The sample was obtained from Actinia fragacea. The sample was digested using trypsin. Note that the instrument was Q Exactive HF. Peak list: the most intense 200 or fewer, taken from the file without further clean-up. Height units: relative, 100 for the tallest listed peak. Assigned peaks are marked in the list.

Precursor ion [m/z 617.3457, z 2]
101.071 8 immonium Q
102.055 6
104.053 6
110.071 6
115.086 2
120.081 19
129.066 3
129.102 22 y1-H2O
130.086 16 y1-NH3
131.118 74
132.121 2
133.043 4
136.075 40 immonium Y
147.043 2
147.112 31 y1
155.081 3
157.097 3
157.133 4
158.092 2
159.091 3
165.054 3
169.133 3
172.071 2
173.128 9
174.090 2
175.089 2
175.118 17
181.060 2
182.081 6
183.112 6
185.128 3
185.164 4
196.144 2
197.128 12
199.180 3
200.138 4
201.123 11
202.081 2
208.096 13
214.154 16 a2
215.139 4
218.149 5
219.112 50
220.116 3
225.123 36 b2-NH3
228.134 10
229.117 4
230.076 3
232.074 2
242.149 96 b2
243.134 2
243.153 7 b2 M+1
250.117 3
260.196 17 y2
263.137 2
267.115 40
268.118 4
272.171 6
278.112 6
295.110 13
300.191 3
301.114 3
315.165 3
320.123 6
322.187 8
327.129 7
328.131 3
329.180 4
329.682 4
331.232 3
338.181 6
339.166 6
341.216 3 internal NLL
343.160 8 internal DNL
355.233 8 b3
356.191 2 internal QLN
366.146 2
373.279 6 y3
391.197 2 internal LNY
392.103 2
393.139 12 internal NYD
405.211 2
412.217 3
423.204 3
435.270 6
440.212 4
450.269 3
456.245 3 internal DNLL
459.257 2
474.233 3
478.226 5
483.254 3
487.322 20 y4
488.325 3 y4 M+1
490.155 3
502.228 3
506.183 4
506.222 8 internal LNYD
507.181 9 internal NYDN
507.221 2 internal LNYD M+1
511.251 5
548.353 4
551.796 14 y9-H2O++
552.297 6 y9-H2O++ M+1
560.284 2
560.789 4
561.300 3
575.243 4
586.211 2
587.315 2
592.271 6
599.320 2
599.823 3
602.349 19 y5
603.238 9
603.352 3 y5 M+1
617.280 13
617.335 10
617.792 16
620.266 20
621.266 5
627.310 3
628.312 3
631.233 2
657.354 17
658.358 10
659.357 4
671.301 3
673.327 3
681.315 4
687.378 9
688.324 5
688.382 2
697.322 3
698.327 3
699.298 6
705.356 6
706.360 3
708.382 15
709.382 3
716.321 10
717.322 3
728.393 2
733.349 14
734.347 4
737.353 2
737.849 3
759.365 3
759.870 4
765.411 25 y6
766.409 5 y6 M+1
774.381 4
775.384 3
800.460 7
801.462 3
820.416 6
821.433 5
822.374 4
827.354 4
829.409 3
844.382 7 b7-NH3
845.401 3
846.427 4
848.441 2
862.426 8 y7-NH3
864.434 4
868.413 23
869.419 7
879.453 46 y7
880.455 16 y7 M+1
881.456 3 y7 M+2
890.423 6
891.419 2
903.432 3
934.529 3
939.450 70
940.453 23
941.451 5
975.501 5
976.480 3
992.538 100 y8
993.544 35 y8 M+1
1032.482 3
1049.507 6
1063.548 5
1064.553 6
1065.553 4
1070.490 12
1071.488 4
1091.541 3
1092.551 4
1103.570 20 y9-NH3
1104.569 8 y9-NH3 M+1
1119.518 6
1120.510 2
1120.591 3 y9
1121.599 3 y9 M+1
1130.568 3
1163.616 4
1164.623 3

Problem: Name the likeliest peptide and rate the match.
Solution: LQLNYDNLLK (99%)

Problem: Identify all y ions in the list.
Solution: y1, y2, y3, y4, y5, y6, y7, y8 and y9.